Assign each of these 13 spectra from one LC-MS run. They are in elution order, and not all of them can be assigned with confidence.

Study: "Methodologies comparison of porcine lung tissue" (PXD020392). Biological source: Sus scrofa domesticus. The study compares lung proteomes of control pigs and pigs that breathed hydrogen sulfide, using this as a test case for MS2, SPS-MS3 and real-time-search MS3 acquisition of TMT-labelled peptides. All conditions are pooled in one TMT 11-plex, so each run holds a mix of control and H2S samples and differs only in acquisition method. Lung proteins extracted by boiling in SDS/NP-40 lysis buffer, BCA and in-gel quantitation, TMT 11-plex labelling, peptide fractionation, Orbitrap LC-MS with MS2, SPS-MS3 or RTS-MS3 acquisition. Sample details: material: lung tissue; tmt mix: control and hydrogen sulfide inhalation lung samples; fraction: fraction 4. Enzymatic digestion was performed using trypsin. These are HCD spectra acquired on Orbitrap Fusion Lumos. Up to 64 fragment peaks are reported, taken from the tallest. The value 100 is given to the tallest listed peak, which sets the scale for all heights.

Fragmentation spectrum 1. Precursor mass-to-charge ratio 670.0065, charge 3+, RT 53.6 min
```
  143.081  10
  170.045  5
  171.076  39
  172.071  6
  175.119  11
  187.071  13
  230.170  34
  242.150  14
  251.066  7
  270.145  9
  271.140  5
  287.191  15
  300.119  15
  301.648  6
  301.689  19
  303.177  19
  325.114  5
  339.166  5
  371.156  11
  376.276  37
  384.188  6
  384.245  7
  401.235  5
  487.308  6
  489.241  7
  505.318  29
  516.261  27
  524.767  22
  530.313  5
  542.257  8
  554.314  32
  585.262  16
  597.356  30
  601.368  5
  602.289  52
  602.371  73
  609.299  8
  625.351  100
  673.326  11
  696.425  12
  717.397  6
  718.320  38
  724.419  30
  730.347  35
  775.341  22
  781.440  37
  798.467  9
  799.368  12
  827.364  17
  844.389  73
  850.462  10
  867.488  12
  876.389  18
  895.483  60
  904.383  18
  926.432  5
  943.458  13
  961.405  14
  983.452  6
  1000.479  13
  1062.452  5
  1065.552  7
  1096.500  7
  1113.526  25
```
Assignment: [TMT6plex]-GPP[Oxidation]GAVGNP[Oxidation]GVNGAP[Oxidation]GEAGR (more likely than not, 75%)
Observed mass: 2006.998 Da
Annotated peaks: 143.081 P[Oxidation]G-28 internal, 171.076 P[Oxidation]G internal, 172.071 GN internal, 175.119 y1, 187.071 GE internal, 230.170 intact tag, 270.145 P[Oxidation]GV internal, 271.140 VGN internal, 287.191 b1, 300.119 P[Oxidation]GE internal, 301.648 y6^2, 303.177 y3, 339.166 PP[Oxidation]GA internal, 371.156 AP[Oxidation]GE internal, 384.188 VGNP[Oxidation] internal, 384.245 b2, 489.241 y5, 542.257 y18^3, 554.314 b4, 585.262 y6-17, 597.356 a5, 602.289 y6, 625.351 b5, 673.326 y7, 696.425 a6, 724.419 b6, 730.347 y8, 781.440 b7, 827.364 y9-17, 844.389 y9, 867.488 a8, 895.483 b8, 926.432 y10-17, 943.458 y10, 983.452 y11-17, 1000.479 y11, 1065.552 b10, 1096.500 y12-17, 1113.526 y12

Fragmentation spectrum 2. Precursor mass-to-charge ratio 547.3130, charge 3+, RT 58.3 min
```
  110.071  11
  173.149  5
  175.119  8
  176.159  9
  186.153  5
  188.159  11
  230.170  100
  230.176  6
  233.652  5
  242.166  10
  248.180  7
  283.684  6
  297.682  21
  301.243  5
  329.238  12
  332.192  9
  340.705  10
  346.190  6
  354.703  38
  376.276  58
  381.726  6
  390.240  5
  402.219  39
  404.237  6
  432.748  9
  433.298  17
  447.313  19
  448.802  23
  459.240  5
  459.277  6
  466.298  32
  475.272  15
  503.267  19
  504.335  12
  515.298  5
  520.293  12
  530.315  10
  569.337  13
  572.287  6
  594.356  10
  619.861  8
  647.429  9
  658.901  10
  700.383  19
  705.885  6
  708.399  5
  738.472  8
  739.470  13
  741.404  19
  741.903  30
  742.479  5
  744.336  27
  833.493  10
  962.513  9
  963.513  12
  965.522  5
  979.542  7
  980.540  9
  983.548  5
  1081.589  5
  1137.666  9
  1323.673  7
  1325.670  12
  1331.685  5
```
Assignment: [TMT6plex]-GDTS[Dehydrated]GDYK[TMT6plex]K[TMT6plex] (about even, 55%); else [TMT6plex]-GDTSGD[Dehydrated]YK[TMT6plex]K[TMT6plex] (less likely, 35%)
Observed mass: 1638.917 Da
Annotated peaks (top candidate): 230.170 intact tag, 376.276 y1, 402.219 b2, 448.802 y3^2, 475.272 a3, 503.267 b3, 569.337 y6^2, 572.287 b4, 619.861 y7^2, 744.336 b6, 1137.666 y6

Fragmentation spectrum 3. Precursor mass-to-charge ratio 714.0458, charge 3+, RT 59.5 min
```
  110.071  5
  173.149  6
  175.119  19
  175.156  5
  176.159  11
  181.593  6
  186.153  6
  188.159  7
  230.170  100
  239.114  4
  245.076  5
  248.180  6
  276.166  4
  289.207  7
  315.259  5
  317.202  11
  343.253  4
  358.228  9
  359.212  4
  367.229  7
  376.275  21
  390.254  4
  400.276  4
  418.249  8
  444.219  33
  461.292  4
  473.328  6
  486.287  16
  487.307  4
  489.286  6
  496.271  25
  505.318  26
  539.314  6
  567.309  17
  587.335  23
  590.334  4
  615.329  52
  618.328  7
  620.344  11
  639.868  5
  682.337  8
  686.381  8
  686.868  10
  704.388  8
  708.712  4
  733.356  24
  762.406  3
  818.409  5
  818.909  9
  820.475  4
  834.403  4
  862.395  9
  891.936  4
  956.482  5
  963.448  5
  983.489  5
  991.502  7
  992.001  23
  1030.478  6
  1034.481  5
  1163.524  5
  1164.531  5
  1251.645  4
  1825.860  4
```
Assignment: [TMT6plex]-STAEDETAEK[TMT6plex]DEK[TMT6plex] (almost certain, 99%)
Calculated monoisotopic mass: 2139.1152 Da
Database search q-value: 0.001
Observed mass: 2139.116 Da
Order taken from the database: none
Annotated peaks: 230.170 intact tag, 289.207 a1, 317.202 b1, 376.275 y1, 390.254 a2, 418.249 b2, 461.292 a3, 487.307 y2-18, 489.286 b3, 505.318 y2, 590.334 a4, 618.328 b4, 620.344 y3, 639.868 y7^2, 704.388 y8^2, 733.356 b5, 818.409 b11^2, 818.909 b11^2 iso1, 834.403 a6, 862.395 b6, 963.448 b7, 1034.481 b8, 1163.524 b9, 1164.531 b9 iso1

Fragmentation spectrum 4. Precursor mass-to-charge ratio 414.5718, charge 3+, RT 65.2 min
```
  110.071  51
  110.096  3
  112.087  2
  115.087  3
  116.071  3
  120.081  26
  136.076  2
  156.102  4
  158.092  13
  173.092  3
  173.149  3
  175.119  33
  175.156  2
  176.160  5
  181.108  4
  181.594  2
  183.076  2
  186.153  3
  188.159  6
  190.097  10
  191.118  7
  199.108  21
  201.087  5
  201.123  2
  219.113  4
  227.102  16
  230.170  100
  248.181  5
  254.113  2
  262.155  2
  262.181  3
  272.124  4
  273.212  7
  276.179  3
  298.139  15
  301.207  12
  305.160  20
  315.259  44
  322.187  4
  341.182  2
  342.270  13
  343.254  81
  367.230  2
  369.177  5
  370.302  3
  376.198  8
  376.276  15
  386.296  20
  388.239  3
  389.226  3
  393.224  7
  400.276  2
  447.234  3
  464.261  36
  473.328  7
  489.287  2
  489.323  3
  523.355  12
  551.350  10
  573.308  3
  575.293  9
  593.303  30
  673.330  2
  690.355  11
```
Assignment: [TMT6plex]-IAHPEAAFR with an M+1 precursor (almost certain, 99%)
Calculated monoisotopic mass: 1239.6927 Da
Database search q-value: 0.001
Observed mass: 1240.694 Da (M+1 peak)
Order taken from the database: A2-H3
Annotated peaks: 110.071 immonium H, 112.087 immonium R-17, 120.081 immonium F, 158.092 y1-17, 173.092 EA-28 internal, 175.119 y1, 183.076 EA-18 internal, 191.118 AF-28 internal, 199.108 PE-28 internal, 201.087 EA internal, 219.113 AF internal, 227.102 PE internal, 230.170 intact tag, 254.113 EAA-18 internal, 272.124 EAA internal, 276.179 b3^2, 298.139 PEA internal, 305.160 y2-17, 315.259 a1, 322.187 y2, 343.254 b1, 369.177 PEAA internal, 376.198 y3-17, 386.296 a2, 389.226 b5^2, 393.224 y3, 447.234 y4-17, 464.261 y4, 523.355 a3, 551.350 b3, 575.293 y5-18, 593.303 y5, 673.330 y6-17, 690.355 y6

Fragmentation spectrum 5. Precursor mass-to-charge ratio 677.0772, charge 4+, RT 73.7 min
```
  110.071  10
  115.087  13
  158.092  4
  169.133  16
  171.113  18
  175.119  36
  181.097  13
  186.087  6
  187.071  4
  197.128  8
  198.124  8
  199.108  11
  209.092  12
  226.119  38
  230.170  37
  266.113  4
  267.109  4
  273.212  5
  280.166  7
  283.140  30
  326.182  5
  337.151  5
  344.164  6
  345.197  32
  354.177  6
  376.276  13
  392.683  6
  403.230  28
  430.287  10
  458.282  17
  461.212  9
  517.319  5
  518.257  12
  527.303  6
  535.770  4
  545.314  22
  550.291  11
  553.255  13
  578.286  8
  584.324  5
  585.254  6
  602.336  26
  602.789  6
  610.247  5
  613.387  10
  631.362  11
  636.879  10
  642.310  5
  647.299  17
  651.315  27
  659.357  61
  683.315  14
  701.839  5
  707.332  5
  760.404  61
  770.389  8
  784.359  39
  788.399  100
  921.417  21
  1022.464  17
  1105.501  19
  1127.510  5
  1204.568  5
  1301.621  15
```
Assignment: [TMT6plex]-DLSGGEPQGAPTPVM[Oxidation]THHEDLDR with an M+1 precursor (highly likely, 95%)
Calculated monoisotopic mass: 2703.2761 Da
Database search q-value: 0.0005
Observed mass: 2704.280 Da (M+1 peak)
Order taken from the database: P7-T12, P13-V14, L21-D22
Annotated peaks: 110.071 immonium H, 158.092 y1-17, 169.133 PV-28 internal, 171.113 PT-28 internal, 175.119 y1, 181.097 PT-18 internal, 186.087 QG internal, 187.071 GE internal, 197.128 PV internal, 198.124 PQ-28 internal, 199.108 PT internal, 226.119 PQ internal, 230.170 intact tag, 267.109 HE internal, 283.140 PQG internal, 344.164 PVM[Oxidation] internal, 345.197 b1, 354.177 PQGA internal, 392.683 y6^2, 403.230 y3, 430.287 a2, 458.282 b2, 461.212 y7^2, 517.319 a3, 518.257 y4, 527.303 b3-18, 545.314 b3, 553.255 y9-64^2, 584.324 b4-18, 585.254 y9^2, 602.336 b4, 631.362 a5, 647.299 y5, 651.315 y11-64^2, 659.357 b5, 683.315 y11^2, 760.404 a6, 770.389 b6-18, 784.359 y6, 788.399 b6, 921.417 y7, 1022.464 y8, 1105.501 y9-64, 1204.568 y10-64, 1301.621 y11-64

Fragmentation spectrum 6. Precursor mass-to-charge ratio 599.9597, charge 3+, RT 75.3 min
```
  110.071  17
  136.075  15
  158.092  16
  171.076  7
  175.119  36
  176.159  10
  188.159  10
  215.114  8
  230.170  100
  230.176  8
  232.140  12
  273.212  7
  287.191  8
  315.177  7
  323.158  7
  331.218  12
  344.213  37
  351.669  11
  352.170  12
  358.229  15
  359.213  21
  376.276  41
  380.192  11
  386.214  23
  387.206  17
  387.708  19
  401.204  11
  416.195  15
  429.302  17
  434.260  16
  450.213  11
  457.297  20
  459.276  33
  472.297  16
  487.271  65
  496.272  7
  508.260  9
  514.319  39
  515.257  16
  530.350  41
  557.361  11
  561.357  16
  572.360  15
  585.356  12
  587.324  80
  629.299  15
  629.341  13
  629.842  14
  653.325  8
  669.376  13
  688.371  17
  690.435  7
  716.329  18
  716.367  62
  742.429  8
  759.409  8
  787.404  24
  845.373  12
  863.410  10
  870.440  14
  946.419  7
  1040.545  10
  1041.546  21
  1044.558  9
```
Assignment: [TMT6plex]-NIGAQSNDDSEYVR with an M+1 precursor (more likely than not, 75%)
Observed mass: 1796.857 Da (M+1 peak)
Annotated peaks: 136.075 immonium Y, 158.092 y1-17, 175.119 y1, 230.170 intact tag, 344.213 b1, 429.302 a2, 457.297 b2, 514.319 b3, 557.361 a4, 585.356 b4, 653.325 y5

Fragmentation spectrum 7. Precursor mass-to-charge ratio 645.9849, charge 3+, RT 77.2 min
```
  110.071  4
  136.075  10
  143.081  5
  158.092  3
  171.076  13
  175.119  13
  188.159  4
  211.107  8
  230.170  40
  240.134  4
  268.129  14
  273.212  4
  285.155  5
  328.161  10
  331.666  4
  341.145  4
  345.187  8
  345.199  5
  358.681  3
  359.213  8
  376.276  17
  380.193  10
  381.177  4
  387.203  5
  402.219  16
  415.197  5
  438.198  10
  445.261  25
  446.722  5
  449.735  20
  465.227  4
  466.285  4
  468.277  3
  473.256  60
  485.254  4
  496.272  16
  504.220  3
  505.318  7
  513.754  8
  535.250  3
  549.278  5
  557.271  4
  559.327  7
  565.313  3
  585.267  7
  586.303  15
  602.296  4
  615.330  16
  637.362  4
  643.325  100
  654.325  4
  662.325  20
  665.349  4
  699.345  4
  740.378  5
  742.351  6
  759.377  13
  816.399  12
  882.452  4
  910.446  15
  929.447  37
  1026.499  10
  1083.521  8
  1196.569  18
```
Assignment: [TMT6plex]-DGAP[Oxidation]GPP[Oxidation]GPP[Oxidation]GPP[Oxidation]GFP[Oxidation]GR (more likely than not, 75%)
Observed mass: 1934.933 Da
Annotated peaks: 143.081 P[Oxidation]G-28 internal, 158.092 y1-17, 171.076 P[Oxidation]G internal, 175.119 y1, 211.107 PP[Oxidation] internal, 230.170 intact tag, 268.129 P[Oxidation]GP internal, 328.161 y3-17, 331.666 y6^2, 345.187 y3, 345.199 b1, 380.193 y7^2, 381.177 P[Oxidation]GPP[Oxidation] internal, 402.219 b2, 415.197 PP[Oxidation]GF internal, 438.198 P[Oxidation]GPP[Oxidation]G internal, 445.261 a3, 465.227 y9^2, 473.256 b3, 513.754 y10^2, 535.250 P[Oxidation]GPP[Oxidation]GP internal, 549.278 y5, 585.267 P[Oxidation]GPP[Oxidation]GF internal, 586.303 b4, 615.330 a5, 643.325 b5, 662.325 y6, 740.378 b6, 742.351 y7-17, 759.377 y7, 816.399 y8, 882.452 a8, 910.446 b8, 929.447 y9, 1026.499 y10, 1083.521 y11, 1196.569 y12

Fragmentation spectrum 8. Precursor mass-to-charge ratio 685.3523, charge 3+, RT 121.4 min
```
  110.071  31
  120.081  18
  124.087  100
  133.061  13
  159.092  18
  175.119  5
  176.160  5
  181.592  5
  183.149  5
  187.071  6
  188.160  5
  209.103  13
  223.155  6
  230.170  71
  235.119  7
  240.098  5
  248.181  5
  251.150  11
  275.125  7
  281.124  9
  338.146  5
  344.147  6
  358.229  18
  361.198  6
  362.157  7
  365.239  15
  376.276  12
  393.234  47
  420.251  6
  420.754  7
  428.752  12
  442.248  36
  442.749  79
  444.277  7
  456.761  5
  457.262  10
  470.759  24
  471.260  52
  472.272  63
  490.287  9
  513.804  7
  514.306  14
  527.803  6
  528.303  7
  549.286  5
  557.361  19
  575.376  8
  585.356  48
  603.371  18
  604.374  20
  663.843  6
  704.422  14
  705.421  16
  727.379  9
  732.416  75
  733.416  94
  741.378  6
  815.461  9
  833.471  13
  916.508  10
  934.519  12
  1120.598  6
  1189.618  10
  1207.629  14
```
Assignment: [TMT6plex]-QNLFTTWSHHLQQAN (almost certain, 99%)
Calculated monoisotopic mass: 2053.0333 Da
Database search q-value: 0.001
Observed mass: 2053.035 Da
Order taken from the database: F4-T5, L11-A14
Annotated peaks: 110.071 immonium H, 120.081 immonium F, 133.061 y1, 159.092 immonium W, 187.071 y2-17, 230.170 intact tag, 344.147 SHH-18 internal, 358.229 b1, 362.157 SHH internal, 444.277 a2, 472.272 b2, 557.361 a3, 585.356 b3, 663.843 b9-18^2, 741.378 b10^2, 815.461 b5-18, 833.471 b5, 916.508 b6-18, 934.519 b6, 1120.598 b7, 1189.618 b8-18, 1207.629 b8

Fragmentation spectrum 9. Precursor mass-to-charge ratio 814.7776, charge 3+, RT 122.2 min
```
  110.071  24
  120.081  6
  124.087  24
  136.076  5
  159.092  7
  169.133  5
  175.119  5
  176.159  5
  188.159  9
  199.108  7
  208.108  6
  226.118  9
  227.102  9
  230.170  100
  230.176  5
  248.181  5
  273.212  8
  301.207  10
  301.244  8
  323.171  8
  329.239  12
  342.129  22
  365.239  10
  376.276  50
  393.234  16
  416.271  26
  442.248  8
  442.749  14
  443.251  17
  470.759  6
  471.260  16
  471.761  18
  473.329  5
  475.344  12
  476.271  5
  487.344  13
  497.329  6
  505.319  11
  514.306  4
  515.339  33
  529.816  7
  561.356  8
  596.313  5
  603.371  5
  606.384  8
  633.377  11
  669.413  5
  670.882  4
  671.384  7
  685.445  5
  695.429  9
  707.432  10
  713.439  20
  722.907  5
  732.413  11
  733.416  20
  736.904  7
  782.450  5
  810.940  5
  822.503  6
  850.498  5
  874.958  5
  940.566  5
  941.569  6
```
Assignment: [TMT6plex]-VSVPTHPEDVGDASLTMVK[TMT6plex] with an M+2 precursor (almost certain, 99%)
Calculated monoisotopic mass: 2439.3085 Da
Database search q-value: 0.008
Observed mass: 2441.311 Da (M+2 peak)
Order taken from the database: P4-T5, P7-D9, V10-L15
Annotated peaks: 110.071 immonium H, 230.170 intact tag, 301.244 a1, 329.239 b1, 342.129 PED internal, 376.276 y1, 416.271 b2, 475.344 y2, 487.344 a3, 497.329 b3-18, 515.339 b3, 596.313 b9^2, 606.384 y3, 685.445 a5, 695.429 b5-18, 707.432 y4, 713.439 b5, 822.503 a6, 850.498 b6

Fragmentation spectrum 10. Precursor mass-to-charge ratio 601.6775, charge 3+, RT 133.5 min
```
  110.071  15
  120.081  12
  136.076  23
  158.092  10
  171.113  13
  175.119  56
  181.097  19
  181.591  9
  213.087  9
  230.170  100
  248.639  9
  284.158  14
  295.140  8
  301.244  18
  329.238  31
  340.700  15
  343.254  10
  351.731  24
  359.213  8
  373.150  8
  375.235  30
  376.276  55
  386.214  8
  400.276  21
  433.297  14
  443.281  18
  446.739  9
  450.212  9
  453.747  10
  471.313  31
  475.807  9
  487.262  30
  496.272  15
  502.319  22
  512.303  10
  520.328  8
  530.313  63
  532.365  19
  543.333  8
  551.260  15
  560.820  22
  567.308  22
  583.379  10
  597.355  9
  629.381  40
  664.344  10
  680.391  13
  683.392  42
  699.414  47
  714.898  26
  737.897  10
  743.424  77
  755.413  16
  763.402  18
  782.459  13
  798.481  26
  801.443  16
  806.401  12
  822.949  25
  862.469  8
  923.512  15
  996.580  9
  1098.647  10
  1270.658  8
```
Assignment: [TMT6plex]-VNSVNPTVVLTAM[Oxidation]GR (highly likely, 90%)
Calculated monoisotopic mass: 1801.9923 Da
Observed mass: 1802.011 Da
Order taken from the database: P6-V9, A12-G14
Annotated peaks: 158.092 y1-17, 175.119 y1, 230.170 intact tag, 301.244 a1, 329.238 b1, 386.214 y4-64, 443.281 b2, 450.212 y4, 487.262 y5-64, 502.319 a3, 512.303 b3-18, 530.313 b3, 551.260 y5, 629.381 b4, 664.344 y6, 699.414 y7-64, 743.424 b5, 798.481 y8-64, 923.512 b7-18, 996.580 y10-64

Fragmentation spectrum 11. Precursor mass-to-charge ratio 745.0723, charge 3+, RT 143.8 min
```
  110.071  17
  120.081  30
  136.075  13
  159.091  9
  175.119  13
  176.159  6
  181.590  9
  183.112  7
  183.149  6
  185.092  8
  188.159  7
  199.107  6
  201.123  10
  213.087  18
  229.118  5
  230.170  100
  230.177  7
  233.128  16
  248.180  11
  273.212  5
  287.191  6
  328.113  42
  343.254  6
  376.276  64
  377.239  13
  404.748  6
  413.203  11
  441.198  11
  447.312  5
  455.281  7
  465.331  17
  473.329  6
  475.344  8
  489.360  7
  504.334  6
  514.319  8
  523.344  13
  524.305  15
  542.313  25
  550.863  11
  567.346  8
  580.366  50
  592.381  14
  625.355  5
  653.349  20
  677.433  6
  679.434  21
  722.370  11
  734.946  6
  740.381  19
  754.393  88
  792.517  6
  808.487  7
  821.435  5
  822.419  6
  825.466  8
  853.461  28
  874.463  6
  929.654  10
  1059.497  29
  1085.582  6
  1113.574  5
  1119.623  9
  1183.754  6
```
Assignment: [TMT6plex]-GPASPDVPYPDDLVGFK[TMT6plex] with an M+1 precursor (almost certain, 99%)
Calculated monoisotopic mass: 2231.1880 Da
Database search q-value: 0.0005
Observed mass: 2232.195 Da (M+1 peak)
Order taken from the database: P2-A3, P5-D6, P8-Y9, P10-D12
Annotated peaks: 120.081 immonium F, 136.075 immonium Y, 230.170 intact tag, 287.191 b1, 328.113 PDD internal, 376.276 y1, 441.198 PDDL internal, 455.281 b3, 514.319 a4, 523.344 y2, 524.305 b4-18, 542.313 b4, 580.366 y3, 679.434 y4, 754.393 b6, 792.517 y5, 825.466 a7, 853.461 b7, 1085.582 a9, 1113.574 b9, 1119.623 y8

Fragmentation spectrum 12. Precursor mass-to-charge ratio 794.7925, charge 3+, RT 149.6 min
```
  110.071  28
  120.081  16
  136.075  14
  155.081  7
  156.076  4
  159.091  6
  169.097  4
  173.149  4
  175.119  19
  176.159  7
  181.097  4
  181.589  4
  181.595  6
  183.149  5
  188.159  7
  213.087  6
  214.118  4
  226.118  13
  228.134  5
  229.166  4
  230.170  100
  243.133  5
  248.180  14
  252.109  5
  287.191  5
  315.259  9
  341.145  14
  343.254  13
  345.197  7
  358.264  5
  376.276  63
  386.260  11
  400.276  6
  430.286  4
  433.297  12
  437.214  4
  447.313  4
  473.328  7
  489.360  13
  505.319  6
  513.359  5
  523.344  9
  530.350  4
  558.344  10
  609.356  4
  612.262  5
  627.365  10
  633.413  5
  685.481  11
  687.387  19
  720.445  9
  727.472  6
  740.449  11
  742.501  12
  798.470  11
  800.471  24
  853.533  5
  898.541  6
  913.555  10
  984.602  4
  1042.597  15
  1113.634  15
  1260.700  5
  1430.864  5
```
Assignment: [TMT6plex]-LSQELLEAFHNQGPVIK[TMT6plex] with an M+1 precursor (almost certain, 99%)
Calculated monoisotopic mass: 2380.3520 Da
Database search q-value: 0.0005
Protein's organism: Sus scrofa
Observed mass: 2381.356 Da (M+1 peak)
Order taken from the database: N11-Q12, P14-V15
Annotated peaks: 110.071 immonium H, 120.081 immonium F, 155.081 GP internal, 230.170 intact tag, 243.133 EL internal, 252.109 HN internal, 315.259 a1, 343.254 b1, 358.264 y1-18, 376.276 y1, 430.286 b2, 489.360 y2, 530.350 a3, 558.344 b3, 685.481 y4, 687.387 b4, 742.501 y5, 800.471 b5, 853.533 y6-17, 913.555 b6, 984.602 y7, 1042.597 b7, 1113.634 b8, 1260.700 b9

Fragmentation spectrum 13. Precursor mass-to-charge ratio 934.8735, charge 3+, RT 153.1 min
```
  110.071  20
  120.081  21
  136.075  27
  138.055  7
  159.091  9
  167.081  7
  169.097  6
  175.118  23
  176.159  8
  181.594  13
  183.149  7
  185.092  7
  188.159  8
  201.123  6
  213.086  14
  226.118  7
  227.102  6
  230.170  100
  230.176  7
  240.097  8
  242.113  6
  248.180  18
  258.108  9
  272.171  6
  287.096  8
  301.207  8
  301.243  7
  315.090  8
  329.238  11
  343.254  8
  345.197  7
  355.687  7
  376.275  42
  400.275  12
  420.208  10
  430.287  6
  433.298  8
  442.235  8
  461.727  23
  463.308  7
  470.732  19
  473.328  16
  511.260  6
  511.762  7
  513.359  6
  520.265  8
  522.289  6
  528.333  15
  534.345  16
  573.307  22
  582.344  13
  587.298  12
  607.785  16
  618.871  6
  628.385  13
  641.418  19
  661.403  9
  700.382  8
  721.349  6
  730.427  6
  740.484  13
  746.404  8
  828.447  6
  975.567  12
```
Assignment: [TMT6plex]-AVQLVQQVASSNGSILPSGLSASK[TMT6plex] with an M+3 precursor (highly likely, 85%)
Calculated monoisotopic mass: 2798.5908 Da
Observed mass: 2801.599 Da (M+3 peak)
Order taken from the database: Q6-L16, P17-S21
Annotated peaks: 230.170 intact tag, 301.207 b1, 376.275 y1, 400.275 b2, 463.308 y2, 528.333 b3, 534.345 y3, 641.418 b4, 740.484 b5, 975.567 y8